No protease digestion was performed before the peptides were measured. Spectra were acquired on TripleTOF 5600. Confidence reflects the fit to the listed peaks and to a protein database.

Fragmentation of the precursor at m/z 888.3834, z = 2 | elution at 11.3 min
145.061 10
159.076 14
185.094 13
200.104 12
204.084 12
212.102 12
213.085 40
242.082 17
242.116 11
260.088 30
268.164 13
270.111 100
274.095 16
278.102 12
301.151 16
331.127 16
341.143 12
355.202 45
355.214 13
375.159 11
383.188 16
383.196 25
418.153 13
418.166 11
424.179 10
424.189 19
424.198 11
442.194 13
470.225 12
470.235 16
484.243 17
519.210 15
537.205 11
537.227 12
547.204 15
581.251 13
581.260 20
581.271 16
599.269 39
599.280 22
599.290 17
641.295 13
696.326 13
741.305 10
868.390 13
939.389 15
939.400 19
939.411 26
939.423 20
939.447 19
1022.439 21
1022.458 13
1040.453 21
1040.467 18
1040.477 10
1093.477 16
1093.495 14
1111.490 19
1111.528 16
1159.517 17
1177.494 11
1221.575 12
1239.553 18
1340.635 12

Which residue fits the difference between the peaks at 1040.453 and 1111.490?
Peak-to-peak difference 71.037; matches alanine (A), residue mass 71.037.

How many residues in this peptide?
Number of residues: 19.

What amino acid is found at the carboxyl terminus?
S (serine).

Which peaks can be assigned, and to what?
278.102 [y3] | 537.205 [y6] | 1177.494 [y13] | 213.085 [b2] | 270.111 [b3] | 383.196 [b4] | 470.225 [b5] | 599.269 [b6] | 696.326 [b7] | 939.400 [b10] | 1040.453 [b11] | 1111.490 [b12] | 1239.553 [b13] | 145.061 [y2-H2O] | 260.088 [y3-H2O] | 331.127 [y4-H2O] | 418.153 [y5-H2O] | 519.210 [y6-H2O] | 581.260 [b6-H2O] | 1022.439 [b11-H2O] | 1093.477 [b12-H2O] | 185.094 [a2] | 242.116 [a3] | 159.076 [int SA] | 200.104 [int AQ] | 268.164 [int PGI] | 301.151 [int TAQ] | 341.143 [int PDGA] | 442.194 [int PDGAT] | 484.243 [int PGISE]

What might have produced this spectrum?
{"DPGISEPDGATAQTSADGS": 0.99}

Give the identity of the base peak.
Peak at m/z 270.111, assigned b3: the first 3 residues (DPG), charge 1+.

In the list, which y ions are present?
y3, y6 and y13.